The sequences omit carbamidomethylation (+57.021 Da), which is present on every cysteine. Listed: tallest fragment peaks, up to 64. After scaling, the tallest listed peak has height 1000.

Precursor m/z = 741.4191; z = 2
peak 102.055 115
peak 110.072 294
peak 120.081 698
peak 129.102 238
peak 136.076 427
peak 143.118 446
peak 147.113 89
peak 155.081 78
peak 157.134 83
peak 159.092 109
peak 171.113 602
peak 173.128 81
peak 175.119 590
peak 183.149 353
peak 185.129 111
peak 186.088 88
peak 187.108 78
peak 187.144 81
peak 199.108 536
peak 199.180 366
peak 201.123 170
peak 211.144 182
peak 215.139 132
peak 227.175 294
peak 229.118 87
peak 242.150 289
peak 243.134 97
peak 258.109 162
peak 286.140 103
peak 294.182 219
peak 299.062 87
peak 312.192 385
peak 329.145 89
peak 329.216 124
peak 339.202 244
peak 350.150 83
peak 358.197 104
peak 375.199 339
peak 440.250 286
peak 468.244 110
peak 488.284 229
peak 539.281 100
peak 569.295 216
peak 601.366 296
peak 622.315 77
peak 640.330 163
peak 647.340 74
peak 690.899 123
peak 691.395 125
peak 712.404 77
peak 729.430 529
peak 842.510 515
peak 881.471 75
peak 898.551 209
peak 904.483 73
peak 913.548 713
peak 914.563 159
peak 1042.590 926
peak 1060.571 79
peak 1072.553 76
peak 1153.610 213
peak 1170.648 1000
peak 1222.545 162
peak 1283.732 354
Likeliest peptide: TPIQEAIQIIAER
Chance of being right: 99%
Elemental formula: C65H112N18O21 | Calculated mass: 1480.8249 Da | Precursor mass error: -0.9 ppm | Bonds covered: 11 of 12 | Observed mass: 1480.824 Da | Specificity: one end was not made by the enzyme | Order not fixed by the main ion series: A11-E12
Assignments:
102.055 Imm-E
157.134 int AI-CO
171.113 a2+
175.119 y1+
183.149 int PI-CO
185.129 int AI
199.108 b2+
199.180 int II-CO
211.144 int PI
227.175 int II
242.150 int IQ
258.109 int QE
294.182 b3-H2O+
312.192 b3+
329.145 int QEA
339.202 int PIQ
375.199 y3+
440.250 b4+
468.244 int PIQE
488.284 y4+
539.281 int PIQEA
569.295 b5+
601.366 y5+
622.315 b6-H2O+
640.330 b6+
690.899 y12++
691.395 y12++ isotope
712.404 y6-NH3+
729.430 y6+
842.510 y7+
881.471 b8+
913.548 y8+
1042.590 y9+
1170.648 y10+
1283.732 y11+

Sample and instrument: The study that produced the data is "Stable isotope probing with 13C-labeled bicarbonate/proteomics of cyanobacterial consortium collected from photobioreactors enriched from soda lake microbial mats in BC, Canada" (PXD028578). The material is from Phormidium sp. OSCR. Experimental condition: material: cell pellet; treatment: 13C-bicarbonate (2% 13C); setting: stirred photobioreactor, 16:8 h light:dark. The peptides come from proteins digested with trypsin. Instrument: Q Exactive; fragmentation: HCD.